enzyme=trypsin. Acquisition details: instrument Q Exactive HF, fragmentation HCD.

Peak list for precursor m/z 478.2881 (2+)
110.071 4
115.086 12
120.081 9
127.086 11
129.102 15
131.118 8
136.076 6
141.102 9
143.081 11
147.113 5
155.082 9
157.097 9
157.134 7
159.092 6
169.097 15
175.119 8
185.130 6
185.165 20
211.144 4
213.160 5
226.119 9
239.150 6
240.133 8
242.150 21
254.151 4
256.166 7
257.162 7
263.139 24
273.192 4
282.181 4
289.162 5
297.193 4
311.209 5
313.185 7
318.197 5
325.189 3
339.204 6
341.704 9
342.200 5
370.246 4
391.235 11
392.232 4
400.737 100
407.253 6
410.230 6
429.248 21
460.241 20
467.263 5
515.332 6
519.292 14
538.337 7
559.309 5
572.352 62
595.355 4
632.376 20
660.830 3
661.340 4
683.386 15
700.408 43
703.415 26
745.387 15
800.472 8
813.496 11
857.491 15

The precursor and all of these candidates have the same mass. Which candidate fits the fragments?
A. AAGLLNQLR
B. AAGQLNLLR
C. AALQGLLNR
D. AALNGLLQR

(C)

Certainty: 99%
Fragment assignments:
115.086,a2
143.081,b2
175.119,y1
256.166,b3
289.162,y2
313.185,ALQ internal
407.253,y7^2
515.332,y4
572.352,y5
683.386,y6-NH3
700.408,y6
813.496,y7